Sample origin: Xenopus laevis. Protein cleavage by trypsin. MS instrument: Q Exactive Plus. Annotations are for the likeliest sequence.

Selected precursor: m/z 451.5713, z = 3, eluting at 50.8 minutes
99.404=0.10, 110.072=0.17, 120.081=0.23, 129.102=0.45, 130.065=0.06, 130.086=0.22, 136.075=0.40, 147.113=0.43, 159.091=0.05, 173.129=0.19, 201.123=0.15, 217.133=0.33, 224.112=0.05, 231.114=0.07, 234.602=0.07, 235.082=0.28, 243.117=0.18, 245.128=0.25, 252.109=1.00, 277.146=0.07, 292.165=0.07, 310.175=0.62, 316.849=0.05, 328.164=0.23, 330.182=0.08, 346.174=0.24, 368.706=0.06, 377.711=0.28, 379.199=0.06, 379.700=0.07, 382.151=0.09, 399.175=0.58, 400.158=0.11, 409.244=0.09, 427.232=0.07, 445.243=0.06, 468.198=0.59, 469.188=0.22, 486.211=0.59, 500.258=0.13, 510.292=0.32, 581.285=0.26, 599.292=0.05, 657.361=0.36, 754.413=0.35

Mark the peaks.
  147.113 y1
  310.175 y2
  409.244 y3
  510.292 y4
  657.361 y5
  754.413 y6
  377.711 y6 2+
  252.109 b2
  399.175 b3
  486.211 b4
  599.292 b5
  129.102 y1-H2O
  130.086 y1-NH3
  292.165 y2-H2O
  368.706 y6-H2O 2+
  235.082 b2-NH3
  382.151 b3-NH3
  468.198 b4-H2O
  234.602 b4-H2O 2+
  581.285 b5-H2O
  224.112 a2
  173.129 int(SI-CO)
  201.123 int(SI)
  217.133 int(PF-CO)
  245.128 int(PF)
  328.164 int(PFT-H2O)
  346.174 int(PFT)
  445.243 int(FSIP)
  110.072 immonium H
  120.081 immonium F
  136.075 immonium Y

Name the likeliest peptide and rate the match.
NHFSIPFTVYK
Est. probability: 0.99